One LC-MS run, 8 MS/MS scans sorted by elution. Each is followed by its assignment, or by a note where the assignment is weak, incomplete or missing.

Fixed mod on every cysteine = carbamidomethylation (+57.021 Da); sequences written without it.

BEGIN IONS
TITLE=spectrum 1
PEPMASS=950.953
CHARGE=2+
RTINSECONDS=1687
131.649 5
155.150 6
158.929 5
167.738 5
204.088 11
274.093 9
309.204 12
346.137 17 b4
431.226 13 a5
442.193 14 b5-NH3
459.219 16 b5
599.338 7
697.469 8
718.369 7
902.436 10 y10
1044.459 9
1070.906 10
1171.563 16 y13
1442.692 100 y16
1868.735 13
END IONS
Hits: {"SSGNIPSSPTASGGGSPTSPR": "possible, 60%"}
Precursor neutral mass: 1899.891 Da

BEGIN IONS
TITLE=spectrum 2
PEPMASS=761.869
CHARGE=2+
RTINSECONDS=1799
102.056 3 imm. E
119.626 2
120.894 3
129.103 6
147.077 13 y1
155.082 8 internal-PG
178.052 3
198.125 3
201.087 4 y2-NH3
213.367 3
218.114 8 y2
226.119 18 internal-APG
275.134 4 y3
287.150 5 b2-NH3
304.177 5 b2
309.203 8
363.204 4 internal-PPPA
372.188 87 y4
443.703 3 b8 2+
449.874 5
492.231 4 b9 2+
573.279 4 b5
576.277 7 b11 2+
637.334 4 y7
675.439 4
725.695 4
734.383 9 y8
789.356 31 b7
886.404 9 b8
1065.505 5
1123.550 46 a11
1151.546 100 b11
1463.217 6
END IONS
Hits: {"FRPGDSEPPPAPGAQ": "confident, 99%"}
Calculated mass: 1521.7212 Da; Precursor neutral mass: 1521.723 Da

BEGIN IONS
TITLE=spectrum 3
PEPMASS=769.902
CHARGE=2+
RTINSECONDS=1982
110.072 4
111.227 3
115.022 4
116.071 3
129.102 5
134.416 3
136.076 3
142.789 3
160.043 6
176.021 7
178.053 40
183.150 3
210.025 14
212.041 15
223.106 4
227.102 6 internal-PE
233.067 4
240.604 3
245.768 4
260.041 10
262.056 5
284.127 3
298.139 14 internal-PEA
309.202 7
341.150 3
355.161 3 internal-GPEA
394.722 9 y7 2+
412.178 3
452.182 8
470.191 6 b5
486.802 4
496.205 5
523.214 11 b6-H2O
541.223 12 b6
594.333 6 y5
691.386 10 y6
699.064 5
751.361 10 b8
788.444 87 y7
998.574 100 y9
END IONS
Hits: {"EGGPEAPIPPPPQPR": "probable, 90%"}
Calculated mass: 1537.7889 Da; Precursor neutral mass: 1537.789 Da

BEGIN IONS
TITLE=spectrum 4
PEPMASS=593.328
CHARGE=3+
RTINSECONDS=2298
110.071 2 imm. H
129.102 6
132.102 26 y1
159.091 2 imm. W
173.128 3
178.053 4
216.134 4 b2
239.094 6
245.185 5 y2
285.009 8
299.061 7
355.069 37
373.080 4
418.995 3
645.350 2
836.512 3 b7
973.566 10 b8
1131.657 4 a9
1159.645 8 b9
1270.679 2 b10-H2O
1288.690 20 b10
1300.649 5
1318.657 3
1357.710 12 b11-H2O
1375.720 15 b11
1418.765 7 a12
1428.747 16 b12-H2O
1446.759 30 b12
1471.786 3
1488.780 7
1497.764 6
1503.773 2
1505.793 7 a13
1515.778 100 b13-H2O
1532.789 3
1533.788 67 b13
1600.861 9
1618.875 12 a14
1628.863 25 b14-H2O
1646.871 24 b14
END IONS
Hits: {"SKITHRIHWESASLL": "confident, 99%"}
Calculated mass: 1776.9635 Da; Precursor neutral mass: 1776.962 Da

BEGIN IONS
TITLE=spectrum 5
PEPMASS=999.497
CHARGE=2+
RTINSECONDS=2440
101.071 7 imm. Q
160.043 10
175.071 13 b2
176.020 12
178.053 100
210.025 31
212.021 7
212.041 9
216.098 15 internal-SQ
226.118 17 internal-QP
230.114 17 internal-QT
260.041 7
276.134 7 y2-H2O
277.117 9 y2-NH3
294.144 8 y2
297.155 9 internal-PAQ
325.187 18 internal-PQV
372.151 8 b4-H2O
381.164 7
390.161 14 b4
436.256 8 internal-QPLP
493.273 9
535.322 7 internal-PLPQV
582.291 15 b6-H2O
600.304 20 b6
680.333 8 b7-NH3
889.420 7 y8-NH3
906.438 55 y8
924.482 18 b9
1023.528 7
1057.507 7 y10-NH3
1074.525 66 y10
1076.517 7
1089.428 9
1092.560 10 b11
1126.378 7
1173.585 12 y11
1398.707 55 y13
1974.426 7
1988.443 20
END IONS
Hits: {"SSSQPLPQVPAPAQSQTQF": "probable, 90%"}
Calculated mass: 1996.9854 Da; Precursor neutral mass: 1996.979 Da

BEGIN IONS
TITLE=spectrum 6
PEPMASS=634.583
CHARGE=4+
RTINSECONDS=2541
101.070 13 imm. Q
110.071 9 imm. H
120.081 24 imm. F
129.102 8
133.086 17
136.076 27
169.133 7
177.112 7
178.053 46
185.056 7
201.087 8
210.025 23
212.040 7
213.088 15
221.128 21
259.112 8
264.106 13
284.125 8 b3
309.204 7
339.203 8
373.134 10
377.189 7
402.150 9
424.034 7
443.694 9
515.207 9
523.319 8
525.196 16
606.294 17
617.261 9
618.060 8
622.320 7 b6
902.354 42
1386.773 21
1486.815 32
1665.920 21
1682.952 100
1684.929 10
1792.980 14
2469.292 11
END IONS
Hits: {"EGPPLQLQAGDTVELLKGDAHSLF": "possible, 60%"}
Precursor neutral mass: 2534.303 Da

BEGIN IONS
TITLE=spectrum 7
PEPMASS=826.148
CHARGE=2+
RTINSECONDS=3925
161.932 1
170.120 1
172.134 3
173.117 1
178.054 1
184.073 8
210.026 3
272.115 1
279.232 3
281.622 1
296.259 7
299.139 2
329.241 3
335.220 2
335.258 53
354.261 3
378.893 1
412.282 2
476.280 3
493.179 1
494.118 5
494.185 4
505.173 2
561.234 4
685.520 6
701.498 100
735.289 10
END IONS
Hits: not identified
Precursor neutral mass: 1650.281 Da

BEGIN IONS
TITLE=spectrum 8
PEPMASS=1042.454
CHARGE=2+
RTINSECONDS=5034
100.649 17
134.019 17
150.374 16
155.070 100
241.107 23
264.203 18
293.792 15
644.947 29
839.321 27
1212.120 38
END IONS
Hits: {"FTVNDDFRSYSDGASQQF": "possible, 60%"}
Precursor neutral mass: 2082.893 Da

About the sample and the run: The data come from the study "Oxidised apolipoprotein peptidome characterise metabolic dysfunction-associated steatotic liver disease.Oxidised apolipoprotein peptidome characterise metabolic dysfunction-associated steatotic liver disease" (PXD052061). The specimen is from Homo sapiens. Experimental condition: material: serum. No enzymatic digestion preceded the measurement of these peptides. Instrument of acquisition: Q Exactive.